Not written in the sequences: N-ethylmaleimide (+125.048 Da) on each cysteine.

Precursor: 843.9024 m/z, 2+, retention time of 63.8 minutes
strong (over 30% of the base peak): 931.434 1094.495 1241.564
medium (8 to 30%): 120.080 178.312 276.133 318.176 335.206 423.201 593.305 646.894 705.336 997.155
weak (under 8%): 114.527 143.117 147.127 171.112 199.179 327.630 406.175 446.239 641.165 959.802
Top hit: AVFQFYPESDEQVK [fairly confident]
Mods: none
Theoretical neutral mass: 1685.7937 Da
Matched intensity: 77%
Order taken from the database: A1-V2, P7-E8, S9-K14
Annotated peaks: y6 = 705.336, y8 = 931.434, y9 = 1094.495, y10 = 1241.564, b2 = 171.112, b3 = 318.176, b4 = 446.239, b5 = 593.305, a2 = 143.117, internal FQ = 276.133, internal FQF = 423.201, imm F = 120.080

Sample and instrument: The study covers Yarrowia lipolytica and Rhodotorula toruloides. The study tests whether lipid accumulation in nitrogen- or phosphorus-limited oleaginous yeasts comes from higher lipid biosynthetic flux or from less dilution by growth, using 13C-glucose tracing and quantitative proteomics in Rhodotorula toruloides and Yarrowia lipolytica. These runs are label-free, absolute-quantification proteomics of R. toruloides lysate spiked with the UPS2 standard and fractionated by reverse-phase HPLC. Sample details: strain: IFO0880; material: cells; method: label-free data-dependent acquisition, Orbitrap Fusion Lumos. The proteins underwent trypsin digestion. Precursors were fragmented using HCD.